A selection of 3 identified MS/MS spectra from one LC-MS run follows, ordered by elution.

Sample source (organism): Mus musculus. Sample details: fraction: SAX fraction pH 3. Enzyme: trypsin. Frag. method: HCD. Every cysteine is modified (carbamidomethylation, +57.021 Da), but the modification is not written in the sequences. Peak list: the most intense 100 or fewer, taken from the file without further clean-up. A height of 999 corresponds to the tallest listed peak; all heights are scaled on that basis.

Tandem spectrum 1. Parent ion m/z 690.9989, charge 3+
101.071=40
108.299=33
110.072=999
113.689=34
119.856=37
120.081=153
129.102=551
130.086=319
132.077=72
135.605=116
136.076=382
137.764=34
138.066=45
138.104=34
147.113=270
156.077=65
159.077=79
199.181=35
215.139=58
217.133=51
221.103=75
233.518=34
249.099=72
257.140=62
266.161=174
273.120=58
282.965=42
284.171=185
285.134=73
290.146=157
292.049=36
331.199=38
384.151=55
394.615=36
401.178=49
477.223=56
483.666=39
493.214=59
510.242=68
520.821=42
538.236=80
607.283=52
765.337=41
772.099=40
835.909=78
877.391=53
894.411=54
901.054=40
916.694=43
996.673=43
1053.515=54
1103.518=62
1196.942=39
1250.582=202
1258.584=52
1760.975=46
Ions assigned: 147.113 y1 +K, 284.171 y2 +H, 1053.515 y8, 835.909 y13++, 159.077 b2 +TG, 273.120 b3 +N, 401.178 b4 +Q, 538.236 b5 +H, 894.411 b15++, 129.102 y1-H2O, 130.086 y1-NH3, 266.161 y2-H2O, 384.151 b4-NH3, 510.242 a5, 257.140 internal HF-CO, 285.134 internal HF, 101.071 immonium Q, 110.072 immonium H, 120.081 immonium F, 136.076 immonium Y
Sequence: TGNQHFGYLYGRYTEHK (good, 90%)
Modifications: none; Precursor mass error: +2.0 ppm; Residues whose order the peaks leave open: T1-G2, F6-L9, Y10-E15

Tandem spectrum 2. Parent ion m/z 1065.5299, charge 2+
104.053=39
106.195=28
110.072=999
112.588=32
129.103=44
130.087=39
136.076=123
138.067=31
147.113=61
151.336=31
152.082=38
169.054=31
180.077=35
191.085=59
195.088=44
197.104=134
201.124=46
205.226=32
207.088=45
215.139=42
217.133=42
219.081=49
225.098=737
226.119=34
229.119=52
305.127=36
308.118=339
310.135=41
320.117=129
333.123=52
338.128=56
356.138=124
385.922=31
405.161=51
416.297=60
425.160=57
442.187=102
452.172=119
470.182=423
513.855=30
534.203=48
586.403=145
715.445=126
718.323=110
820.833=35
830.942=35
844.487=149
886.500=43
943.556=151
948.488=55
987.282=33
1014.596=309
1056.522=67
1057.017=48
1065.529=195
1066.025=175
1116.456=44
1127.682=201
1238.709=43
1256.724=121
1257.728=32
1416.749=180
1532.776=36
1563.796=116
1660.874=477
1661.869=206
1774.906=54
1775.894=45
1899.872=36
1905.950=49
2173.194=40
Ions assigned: 147.113 y1 +K, 416.297 y3 +RL, 586.403 y5 +AV, 715.445 y6 +E, 844.487 y7 +E, 943.556 y8 +V, 1014.596 y9 +A, 1127.682 y10 +I, 1256.724 y11 +E, 1416.749 y12 +C, 1660.874 y14 +PF, 830.942 y14++, 1774.906 y15 +N, 1905.950 y16 +M, 225.098 b2 +HS, 356.138 b3 +M, 470.182 b4 +N, 1116.456 b9, 129.103 y1-H2O, 130.087 y1-NH3, 1238.709 y11-H2O, 207.088 b2-H2O, 338.128 b3-H2O, 452.172 b4-H2O, 197.104 a2, 442.187 a4, 1056.522 precursor-H2O++, 1065.529 precursor++, 191.085 internal SM-CO, 201.124 internal VE-CO, 219.081 internal SM, 229.119 internal VE, 333.123 internal SMN, 405.161 internal PFC, 534.203 internal PFCE, 718.323 internal PFCEIA, 104.053 immonium M, 110.072 immonium H, 1057.017 precursor-H2O++ M+1, 1066.025 precursor++ M+1, 1257.728 y11 M+1, 1661.869 y14 M+1, 1775.894 y15 M+1
Sequence: HSMNPFCEIAVEEAVRLK (firm, 99%)
Modifications: only the fixed ones; Precursor mass error: +2.6 ppm; Residues whose order the peaks leave open: H1-S2, P5-F6, A14-V15, R16-L17

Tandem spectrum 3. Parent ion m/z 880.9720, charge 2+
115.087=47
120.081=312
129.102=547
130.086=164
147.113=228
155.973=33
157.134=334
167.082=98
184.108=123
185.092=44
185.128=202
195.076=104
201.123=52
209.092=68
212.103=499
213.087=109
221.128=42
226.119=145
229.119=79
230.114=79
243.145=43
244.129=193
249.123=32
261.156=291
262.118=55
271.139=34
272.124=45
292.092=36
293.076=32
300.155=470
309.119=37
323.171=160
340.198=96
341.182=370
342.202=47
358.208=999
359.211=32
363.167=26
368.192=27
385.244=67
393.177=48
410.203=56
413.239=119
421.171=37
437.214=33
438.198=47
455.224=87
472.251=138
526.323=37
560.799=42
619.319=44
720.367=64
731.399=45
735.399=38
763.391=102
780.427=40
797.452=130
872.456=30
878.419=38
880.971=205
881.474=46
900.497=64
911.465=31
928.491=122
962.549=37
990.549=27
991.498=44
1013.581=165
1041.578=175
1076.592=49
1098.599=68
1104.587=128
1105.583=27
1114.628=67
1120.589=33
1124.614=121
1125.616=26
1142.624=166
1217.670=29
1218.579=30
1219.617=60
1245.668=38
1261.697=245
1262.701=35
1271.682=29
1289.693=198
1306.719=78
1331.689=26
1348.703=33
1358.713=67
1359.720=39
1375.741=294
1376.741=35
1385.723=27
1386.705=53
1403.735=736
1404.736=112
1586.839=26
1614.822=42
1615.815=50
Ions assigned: 147.113 y1 +K, 261.156 y2 +N, 358.208 y3 +P, 472.251 y4 +N, 619.319 y5 +F, 720.367 y6 +T, 1120.589 y9 +RML, 560.799 y9++, 1348.703 y11 +LD, 731.399 y12++ +L, 185.128 b2 +AL, 300.155 b3 +D, 413.239 b4 +L, 526.323 b5 +L, 797.452 b7 +DR, 928.491 b8 +M, 1041.578 b9 +L, 1142.624 b10 +T, 1289.693 b11 +F, 1403.735 b12 +N, 1614.822 b14 +PN, 129.102 y1-H2O, 130.086 y1-NH3, 243.145 y2-H2O, 244.129 y2-NH3, 340.198 y3-H2O, 341.182 y3-NH3, 455.224 y4-NH3, 1331.689 y11-NH3, 780.427 b7-NH3, 911.465 b8-NH3, 1124.614 b10-H2O, 1271.682 b11-H2O, 1385.723 b12-H2O, 1386.705 b12-NH3, 157.134 a2, 385.244 a4, 900.497 a8, 1013.581 a9, 1114.628 a10, 1261.697 a11, 1375.741 a12, 1586.839 a14, 872.456 precursor-NH3++, 880.971 precursor++, 184.108 internal NP-CO, 201.123 internal LD-CO, 212.103 internal NP, 221.128 internal TF-CO, 229.119 internal LD, 249.123 internal TF, 262.118 internal FN, 342.202 internal LDL, 363.167 internal TFN, 120.081 immonium F, 359.211 y3 M+1, 881.474 precursor++ M+1, 1125.616 b10-H2O M+1, 1262.701 a11 M+1, 1376.741 a12 M+1, 1404.736 b12 M+1, 1615.815 b14 M+1
Sequence: ALDLLDRMLTFNPNK (firm, 99%)
Modifications: none; Precursor mass error: +0.2 ppm; Residues whose order the peaks leave open: A1-L2